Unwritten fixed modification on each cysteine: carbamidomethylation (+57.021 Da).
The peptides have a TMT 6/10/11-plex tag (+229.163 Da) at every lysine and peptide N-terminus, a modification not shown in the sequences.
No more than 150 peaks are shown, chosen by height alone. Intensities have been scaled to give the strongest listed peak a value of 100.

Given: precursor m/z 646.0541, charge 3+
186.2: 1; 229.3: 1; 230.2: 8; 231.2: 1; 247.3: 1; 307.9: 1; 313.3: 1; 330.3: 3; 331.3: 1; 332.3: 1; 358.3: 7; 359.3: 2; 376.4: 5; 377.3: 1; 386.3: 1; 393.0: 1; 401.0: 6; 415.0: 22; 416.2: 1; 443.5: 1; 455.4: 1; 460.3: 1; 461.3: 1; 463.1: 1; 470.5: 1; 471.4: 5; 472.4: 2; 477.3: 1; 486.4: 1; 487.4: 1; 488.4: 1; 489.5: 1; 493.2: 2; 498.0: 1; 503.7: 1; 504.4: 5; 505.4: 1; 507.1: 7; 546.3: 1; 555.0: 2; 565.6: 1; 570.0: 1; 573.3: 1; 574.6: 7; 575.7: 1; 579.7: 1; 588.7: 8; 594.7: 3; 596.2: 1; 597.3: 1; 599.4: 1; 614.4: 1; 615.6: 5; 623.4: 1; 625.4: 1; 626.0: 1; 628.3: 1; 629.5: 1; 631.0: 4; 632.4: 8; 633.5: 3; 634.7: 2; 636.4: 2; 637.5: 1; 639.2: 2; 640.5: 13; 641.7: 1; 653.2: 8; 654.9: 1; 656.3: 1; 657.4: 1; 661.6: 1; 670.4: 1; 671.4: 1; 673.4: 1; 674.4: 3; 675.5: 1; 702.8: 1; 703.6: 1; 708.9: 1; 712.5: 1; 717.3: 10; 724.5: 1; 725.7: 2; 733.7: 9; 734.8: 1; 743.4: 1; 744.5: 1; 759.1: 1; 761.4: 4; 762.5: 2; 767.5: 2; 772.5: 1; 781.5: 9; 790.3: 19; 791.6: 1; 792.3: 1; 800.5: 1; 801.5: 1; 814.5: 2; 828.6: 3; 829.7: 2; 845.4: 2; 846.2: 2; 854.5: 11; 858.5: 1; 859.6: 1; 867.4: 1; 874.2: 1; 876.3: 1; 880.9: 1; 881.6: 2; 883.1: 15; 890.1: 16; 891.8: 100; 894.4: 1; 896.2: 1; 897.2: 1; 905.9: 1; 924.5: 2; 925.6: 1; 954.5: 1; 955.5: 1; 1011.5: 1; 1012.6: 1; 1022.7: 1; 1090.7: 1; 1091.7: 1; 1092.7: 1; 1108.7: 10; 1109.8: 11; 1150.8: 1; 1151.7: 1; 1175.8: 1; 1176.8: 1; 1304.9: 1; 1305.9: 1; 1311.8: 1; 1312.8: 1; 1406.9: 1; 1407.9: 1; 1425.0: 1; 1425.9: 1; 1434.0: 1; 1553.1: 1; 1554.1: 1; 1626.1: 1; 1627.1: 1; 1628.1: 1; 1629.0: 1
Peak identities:
y1 376.4
y2 504.4
y3 632.4
y4 761.4
y7 1108.7
y8++ 733.7
y9++ 790.3
b2 471.4
b3 828.6
b3++ 415.0
b5++ 507.1
b6++ 588.7
b7++ 653.2
b8++ 717.3
a1 330.3
parent-H2O+++ 640.5
y1 iso1 377.3
b2 iso1 472.4
y2 iso1 505.4
y3 iso1 633.5
y4 iso1 762.5
b3 iso1 829.7
Leading candidate: QLKPSYEQQK
ID confidence: firm, 99%
Modifications: only the fixed ones
Molecular formula: C79[13C]12H149N18[15N]3O24
Calculated mass: 1935.1398 Da
Precursor mass error: +0.3 ppm
Explained intensity: 34%
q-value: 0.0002
Measured neutral mass: 1935.140 Da
Residues whose order the peaks leave open: P4-S5

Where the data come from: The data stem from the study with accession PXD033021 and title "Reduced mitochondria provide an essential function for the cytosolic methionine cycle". The analysed material came from Paratrimastix pyriformis. Sample conditions: material: cells; tmt channels: differential centrifugation subcellular fractions (LOPIT). Cleavage enzyme: trypsin. The mass spectrometer used was Orbitrap Fusion, with CID as the fragmentation method. Fragment tolerance: 0.5 m/z.